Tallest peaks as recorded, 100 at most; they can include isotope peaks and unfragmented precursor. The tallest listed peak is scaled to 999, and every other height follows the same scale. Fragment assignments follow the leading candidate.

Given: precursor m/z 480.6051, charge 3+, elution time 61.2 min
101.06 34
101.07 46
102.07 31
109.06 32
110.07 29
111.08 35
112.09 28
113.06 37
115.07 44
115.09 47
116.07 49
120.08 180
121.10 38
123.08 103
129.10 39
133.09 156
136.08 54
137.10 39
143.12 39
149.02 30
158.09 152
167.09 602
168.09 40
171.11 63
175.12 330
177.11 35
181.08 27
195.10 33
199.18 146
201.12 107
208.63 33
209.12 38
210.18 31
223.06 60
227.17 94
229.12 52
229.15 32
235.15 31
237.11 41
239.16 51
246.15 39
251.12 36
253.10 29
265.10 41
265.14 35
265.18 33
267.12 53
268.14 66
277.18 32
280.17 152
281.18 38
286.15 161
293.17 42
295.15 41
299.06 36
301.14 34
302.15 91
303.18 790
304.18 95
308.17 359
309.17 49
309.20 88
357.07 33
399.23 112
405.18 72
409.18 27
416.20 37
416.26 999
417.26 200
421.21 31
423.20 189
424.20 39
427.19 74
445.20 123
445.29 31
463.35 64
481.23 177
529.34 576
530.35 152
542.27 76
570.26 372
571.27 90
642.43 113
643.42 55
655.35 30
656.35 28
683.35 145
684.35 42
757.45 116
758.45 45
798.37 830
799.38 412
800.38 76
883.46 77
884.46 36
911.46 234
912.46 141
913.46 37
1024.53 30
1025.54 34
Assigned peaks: 175.12 [y(1) +R]; 246.15 [y(2) +A]; 303.18 [y(3) +G]; 416.26 [y(4) +L]; 208.63 [y(4)^2]; 529.34 [y(5) +L]; 265.18 [y(5)^2]; 642.43 [y(6) +I]; 757.45 [y(7) +D]; 308.17 [b(2) +(cam)-HL]; 423.20 [b(3) +D]; 570.26 [b(4) +F]; 683.35 [b(5) +L]; 798.37 [b(6) +D]; 911.46 [b(7) +I]; 1024.53 [b(8) +L]; 158.09 [y(1)-NH3]; 286.15 [y(3)-NH3]; 399.23 [y(4)-NH3]; 405.18 [b(3)-H2O]; 167.09 [a(1)]; 280.17 [a(2)]; 542.27 [a(4)]; 655.35 [a(5)]; 883.46 [a(7)]; 143.12 [int. LG-CO]; 171.11 [int. LG]; 199.18 [int. IL-CO]; 201.12 [int. LD-CO]; 227.17 [int. IL]; 229.12 [int. LD]; 110.07 [imm H]; 112.09 [imm R-NH3]; 120.08 [imm F]; 168.09 [a(1) iso1]; 281.18 [a(2) iso1]; 304.18 [y(3) iso1]; 309.17 [b(2) iso1]; 417.26 [y(4) iso1]; 424.20 [b(3) iso1]; 530.35 [y(5) iso1]; 571.27 [b(4) iso1]; 684.35 [b(5) iso1]; 758.45 [y(7) iso1]; 799.38 [b(6) iso1]; 800.38 [b(6) iso2]; 884.46 [a(7) iso1]; 912.46 [b(7) iso1]; 913.46 [b(7) iso2]; 1025.54 [b(8) iso1]
Putative peptide: (cam)-HLDFLDILLGAR - 0.35; alternatively H(cam)LDFLDILLGAR - 0.35
Neutral mass: 1438.793 Da

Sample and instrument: Runs compare knockout and wild-type samples across two acquisition batches. The later batch pairs liver and lung samples from individual knockout and wild-type animals; the earlier batch splits samples into H and L groups. Sample conditions: material: lung. enzyme=trypsin. The method of fragmentation was HCD.